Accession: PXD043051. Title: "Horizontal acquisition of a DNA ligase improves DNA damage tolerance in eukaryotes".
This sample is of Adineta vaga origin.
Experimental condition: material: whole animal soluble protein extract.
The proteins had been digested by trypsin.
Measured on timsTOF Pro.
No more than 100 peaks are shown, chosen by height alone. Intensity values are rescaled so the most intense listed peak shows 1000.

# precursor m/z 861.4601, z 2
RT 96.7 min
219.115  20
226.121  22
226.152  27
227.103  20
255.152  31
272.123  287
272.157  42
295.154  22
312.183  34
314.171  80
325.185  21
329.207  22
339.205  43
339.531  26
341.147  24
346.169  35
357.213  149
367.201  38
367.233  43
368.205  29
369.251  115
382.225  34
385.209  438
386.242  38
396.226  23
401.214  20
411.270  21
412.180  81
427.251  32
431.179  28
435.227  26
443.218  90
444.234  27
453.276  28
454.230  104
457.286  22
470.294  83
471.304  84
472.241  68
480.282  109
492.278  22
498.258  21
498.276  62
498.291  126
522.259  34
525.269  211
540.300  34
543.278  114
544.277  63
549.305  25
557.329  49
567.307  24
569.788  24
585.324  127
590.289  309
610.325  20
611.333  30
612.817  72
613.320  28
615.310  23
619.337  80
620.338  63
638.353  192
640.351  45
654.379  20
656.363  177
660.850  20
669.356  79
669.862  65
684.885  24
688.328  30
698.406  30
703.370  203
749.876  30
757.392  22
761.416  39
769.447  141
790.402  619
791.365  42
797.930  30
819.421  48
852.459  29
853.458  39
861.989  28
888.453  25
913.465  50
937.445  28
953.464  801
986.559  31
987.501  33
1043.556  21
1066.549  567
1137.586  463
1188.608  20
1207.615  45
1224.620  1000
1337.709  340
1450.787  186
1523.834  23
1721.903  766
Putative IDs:
1. EAALISAIYSIFMHR (prob. 0.99)
PTMs: none; Theoretical neutral mass: 1720.8971 Da; Mass error: +5.0 ppm; Explained intensity: 77%; Bonds covered: 11 of 14; Observed mass: 1720.906 Da
Peak assignments: b3 272.123, y2-NH3 295.154, a4 357.213, b4-H2O 367.201, int AALI 369.251, b4 385.209, int SAIY 435.227, y3 443.218, a5 470.294, b5-H2O 480.282, b5 498.291, y8-NH3^2 525.269, a6 557.329, b6-H2O 567.307, b6 585.324, y4 590.289, y10^2 612.817, y10^2 13C 613.320, b7-H2O 638.353, b7 656.363, y11^2 669.356, y11^2 13C 669.862, y5 703.370, y13^2 761.416, b8 769.447, y6 790.402, parent-H2O^2 852.459, y7 953.464, y8 1066.549, y9 1137.586, y10 1224.620, y11 1337.709, y12 1450.787, parent 1721.903